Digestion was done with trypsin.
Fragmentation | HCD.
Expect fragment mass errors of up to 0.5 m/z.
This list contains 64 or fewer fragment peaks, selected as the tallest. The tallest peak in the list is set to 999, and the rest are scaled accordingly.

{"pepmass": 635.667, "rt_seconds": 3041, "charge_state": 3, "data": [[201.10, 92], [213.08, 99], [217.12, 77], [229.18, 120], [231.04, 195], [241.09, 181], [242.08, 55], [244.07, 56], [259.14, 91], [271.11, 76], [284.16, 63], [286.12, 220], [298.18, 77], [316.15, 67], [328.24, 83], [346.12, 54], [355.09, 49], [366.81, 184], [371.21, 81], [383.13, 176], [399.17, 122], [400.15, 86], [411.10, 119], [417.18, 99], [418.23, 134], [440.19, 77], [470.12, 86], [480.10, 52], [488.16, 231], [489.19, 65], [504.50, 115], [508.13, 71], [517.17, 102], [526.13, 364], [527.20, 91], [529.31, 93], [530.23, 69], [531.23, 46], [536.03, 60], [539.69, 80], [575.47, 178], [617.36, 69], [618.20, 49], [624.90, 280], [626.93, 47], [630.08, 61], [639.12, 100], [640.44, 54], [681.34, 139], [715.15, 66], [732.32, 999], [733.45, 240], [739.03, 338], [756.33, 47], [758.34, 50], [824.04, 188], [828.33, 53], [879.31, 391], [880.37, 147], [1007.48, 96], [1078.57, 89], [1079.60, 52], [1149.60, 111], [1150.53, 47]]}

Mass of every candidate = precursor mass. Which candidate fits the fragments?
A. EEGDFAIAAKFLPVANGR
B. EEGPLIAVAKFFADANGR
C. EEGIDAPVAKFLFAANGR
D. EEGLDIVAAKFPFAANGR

D - EEGLDIVAAKFPFAANGR. Series b and y, matched ions: 6 for A, 9 for B, 8 for C and 20 for D.

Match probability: 99%
Assignments: [(231.04, "a2"), (241.09, "b2-H2O"), (259.14, "b2"), (316.15, "b3"), (346.12, "y3"), (366.81, "y7 2+"), (399.17, "y4-H2O"), (411.10, "b4-H2O"), (417.18, "y4"), (440.19, "y8 2+"), (470.12, "y5-H2O"), (488.16, "y5"), (489.19, "y5 M+1"), (504.50, "y9 2+"), (526.13, "b5-H2O"), (527.20, "b5-H2O M+1"), (539.69, "y10 2+"), (575.47, "y11 2+"), (617.36, "y6-H2O"), (624.90, "y12 2+"), (626.93, "b12-H2O 2+"), (681.34, "y13 2+"), (732.32, "y7"), (733.45, "y7 M+1"), (739.03, "y14 2+"), (756.33, "b7"), (824.04, "y16 2+"), (828.33, "b16-H2O 2+"), (879.31, "y8"), (880.37, "y8 M+1"), (1007.48, "y9"), (1078.57, "y10"), (1079.60, "y10 M+1"), (1149.60, "y11"), (1150.53, "y11 M+1")]